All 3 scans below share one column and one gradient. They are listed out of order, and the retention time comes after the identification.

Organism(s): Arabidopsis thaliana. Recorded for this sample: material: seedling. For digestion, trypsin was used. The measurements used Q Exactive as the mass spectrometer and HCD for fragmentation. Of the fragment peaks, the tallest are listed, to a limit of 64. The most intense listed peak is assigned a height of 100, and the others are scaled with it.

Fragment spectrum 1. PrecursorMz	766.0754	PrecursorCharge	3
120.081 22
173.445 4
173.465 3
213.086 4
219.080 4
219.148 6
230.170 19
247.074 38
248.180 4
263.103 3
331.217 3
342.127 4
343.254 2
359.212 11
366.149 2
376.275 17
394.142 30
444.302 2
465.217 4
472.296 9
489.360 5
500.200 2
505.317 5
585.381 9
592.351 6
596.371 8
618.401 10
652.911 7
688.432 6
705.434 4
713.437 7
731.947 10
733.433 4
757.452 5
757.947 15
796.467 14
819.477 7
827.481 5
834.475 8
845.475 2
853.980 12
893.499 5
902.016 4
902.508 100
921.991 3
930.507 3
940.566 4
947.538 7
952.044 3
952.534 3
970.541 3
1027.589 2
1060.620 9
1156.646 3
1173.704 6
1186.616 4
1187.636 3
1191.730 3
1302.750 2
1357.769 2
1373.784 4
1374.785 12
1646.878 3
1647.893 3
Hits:
* MDFVPDESAIK[+229.1629]TDEIK[+229.1629] (prob. 99%)
What each peak is:
376.275  y1 +K[+229.1629]
489.360  y2 +I
618.401  y3 +E
733.433  y4 +D
834.475  y5 +T
1191.730  y6 +K[+229.1629]
596.371  y6^2
652.911  y7^2 +I
688.432  y8^2 +A
731.947  y9^2 +S
796.467  y10^2 +E
853.980  y11^2 +D
902.508  y12^2 +P
952.044  y13^2 +V
247.074  b2 +MD
394.142  b3 +F
845.475  y11-NH3^2
893.499  y12-H2O^2
219.080  a2
366.149  a3
213.086  int. PD
263.103  int. DF
342.127  int. PDE
500.200  int. PDESA
120.081  imm(F)
230.170  whole tag
RT (min): 26.3

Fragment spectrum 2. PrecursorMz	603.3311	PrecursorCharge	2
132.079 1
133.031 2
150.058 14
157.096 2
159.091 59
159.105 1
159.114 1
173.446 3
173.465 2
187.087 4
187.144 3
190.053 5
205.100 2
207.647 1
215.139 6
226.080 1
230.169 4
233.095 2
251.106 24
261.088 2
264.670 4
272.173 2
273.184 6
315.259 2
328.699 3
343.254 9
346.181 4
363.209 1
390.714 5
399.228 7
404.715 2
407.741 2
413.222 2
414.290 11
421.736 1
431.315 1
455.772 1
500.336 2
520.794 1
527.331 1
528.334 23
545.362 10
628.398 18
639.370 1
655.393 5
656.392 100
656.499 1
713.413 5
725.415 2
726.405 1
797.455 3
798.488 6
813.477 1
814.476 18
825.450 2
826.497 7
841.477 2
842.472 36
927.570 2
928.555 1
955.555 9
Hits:
* [+229.1629]-LANQWLTM (prob. 99%)
What each peak is:
150.058  y1 +M
251.106  y2 +T
343.254  b1 +[+229.1629]-L
414.290  b2 +A
528.334  b3 +N
656.392  b4 +Q
842.472  b5 +W
955.555  b6 +L
233.095  y2-H2O
346.181  y3-H2O
639.370  b4-NH3
825.450  b5-NH3
315.259  a1
500.336  a3
628.398  a4
814.476  a5
187.144  int. LT-CO
215.139  int. LT
159.091  imm(W)
230.169  whole tag
RT (min): 34.8

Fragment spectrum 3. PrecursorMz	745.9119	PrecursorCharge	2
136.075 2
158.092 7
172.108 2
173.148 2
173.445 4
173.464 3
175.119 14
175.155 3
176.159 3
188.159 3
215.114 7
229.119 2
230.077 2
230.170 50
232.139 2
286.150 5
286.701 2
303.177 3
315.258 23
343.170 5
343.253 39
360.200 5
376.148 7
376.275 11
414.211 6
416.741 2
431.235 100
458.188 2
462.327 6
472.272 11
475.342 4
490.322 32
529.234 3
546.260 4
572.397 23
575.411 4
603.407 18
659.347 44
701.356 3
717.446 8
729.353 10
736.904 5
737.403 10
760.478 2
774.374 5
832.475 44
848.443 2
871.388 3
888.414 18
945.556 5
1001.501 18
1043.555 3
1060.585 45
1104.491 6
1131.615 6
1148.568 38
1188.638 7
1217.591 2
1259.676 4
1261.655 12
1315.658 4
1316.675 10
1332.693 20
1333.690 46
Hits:
* [+229.1629]-LFINDLDAGAGR (prob. 99%)
What each peak is:
175.119  y1 +R
232.139  y2 +G
303.177  y3 +A
360.200  y4 +G
431.235  y5 +A
546.260  y6 +D
659.347  y7 +L
774.374  y8 +D
888.414  y9 +N
1001.501  y10 +I
1148.568  y11 +F
343.253  b1 +[+229.1629]-L
490.322  b2 +F
603.407  b3 +I
717.446  b4 +N
832.475  b5 +D
945.556  b6 +L
1060.585  b7 +D
1131.615  b8 +A
1188.638  b9 +G
1259.676  b10 +A
158.092  y1-NH3
215.114  y2-NH3
286.150  y3-NH3
343.170  y4-NH3
414.211  y5-NH3
529.234  y6-NH3
871.388  y9-NH3
1043.555  b7-NH3
315.258  a1
462.327  a2
575.411  a3
736.904  p-H2O^2
737.403  p-NH3^2
229.119  int. DL
230.077  int. ND
458.188  int. NDLD
230.170  whole tag
RT (min): 29.9